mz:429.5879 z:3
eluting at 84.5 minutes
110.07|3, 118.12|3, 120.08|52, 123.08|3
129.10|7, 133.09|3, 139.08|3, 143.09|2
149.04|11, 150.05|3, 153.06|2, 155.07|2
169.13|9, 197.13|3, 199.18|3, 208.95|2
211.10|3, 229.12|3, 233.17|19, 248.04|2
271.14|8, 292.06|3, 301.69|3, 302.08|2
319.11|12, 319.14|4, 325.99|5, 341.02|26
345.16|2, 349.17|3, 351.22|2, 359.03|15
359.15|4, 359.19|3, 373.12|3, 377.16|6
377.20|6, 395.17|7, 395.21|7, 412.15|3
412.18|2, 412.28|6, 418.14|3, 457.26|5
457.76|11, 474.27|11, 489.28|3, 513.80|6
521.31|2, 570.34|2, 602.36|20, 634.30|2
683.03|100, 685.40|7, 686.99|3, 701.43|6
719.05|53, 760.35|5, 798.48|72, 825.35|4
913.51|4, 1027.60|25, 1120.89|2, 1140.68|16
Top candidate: FLLDPVKGERL
Estimated confidence: very strong
Alternatives: none in contention
Mods: none | Molecular formula: C60H99N15O16 | Theoretical neutral mass: 1285.7394 Da | Error: +1.9 ppm | Bonds covered: 7 of 10 | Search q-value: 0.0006 | Protein match: Plectin (PLEC, Q15149) | Position in protein: 3869-3879
Labelled peaks: imm F at 120.08 | a2 at 233.17 | y5 2+ at 301.69 | y6 2+ at 351.22 | y8 2+ at 457.26 | y4 at 474.27 | y9 2+ at 513.80 | y10 2+ at 570.34 | y5 at 602.36 | b6 at 685.40 | y6 at 701.43 | y7 at 798.48 | y8 at 913.51

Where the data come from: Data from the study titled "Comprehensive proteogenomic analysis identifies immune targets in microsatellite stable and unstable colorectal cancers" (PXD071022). This sample is of Homo sapiens origin. Sample details: material: primary tumor tissue (colon); clinical group: colorectal adenocarcinoma; extract: HLA class I peptides (W6/32 immunoprecipitation). No protease digestion was performed before the peptides were measured. The instrument in this experiment was Orbitrap Ascend.